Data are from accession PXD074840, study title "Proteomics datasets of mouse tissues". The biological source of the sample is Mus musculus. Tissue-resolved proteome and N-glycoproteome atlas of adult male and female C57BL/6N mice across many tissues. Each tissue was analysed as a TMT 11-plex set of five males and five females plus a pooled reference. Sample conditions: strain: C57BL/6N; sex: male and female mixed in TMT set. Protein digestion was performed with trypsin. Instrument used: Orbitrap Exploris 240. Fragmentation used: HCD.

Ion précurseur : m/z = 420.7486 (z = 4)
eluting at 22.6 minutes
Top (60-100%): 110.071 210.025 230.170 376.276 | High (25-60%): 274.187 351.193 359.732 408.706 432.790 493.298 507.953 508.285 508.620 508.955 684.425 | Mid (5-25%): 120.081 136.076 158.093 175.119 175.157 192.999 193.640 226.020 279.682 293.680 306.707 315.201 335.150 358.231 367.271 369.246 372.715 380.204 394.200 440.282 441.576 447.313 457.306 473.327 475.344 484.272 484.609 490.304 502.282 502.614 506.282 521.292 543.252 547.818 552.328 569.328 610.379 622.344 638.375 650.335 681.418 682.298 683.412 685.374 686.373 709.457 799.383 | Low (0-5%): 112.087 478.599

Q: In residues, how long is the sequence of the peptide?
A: A total of 8 residues.

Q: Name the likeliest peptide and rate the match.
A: [TMT6plex]-RAEDDMK[TMT6plex]K[TMT6plex] (confidence 99%)

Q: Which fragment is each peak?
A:
mz,ion
376.276,y1
230.170,intact tag
408.706,b5^2
351.193,b4^2
432.790,y3^2
490.304,y4^2
547.818,y5^2
367.271,y2^2
440.282,b2-NH3
799.383,b5-NH3
193.640,b1^2
569.328,b3-NH3
457.306,b2
293.680,b3^2
112.087,R-NH3 immonium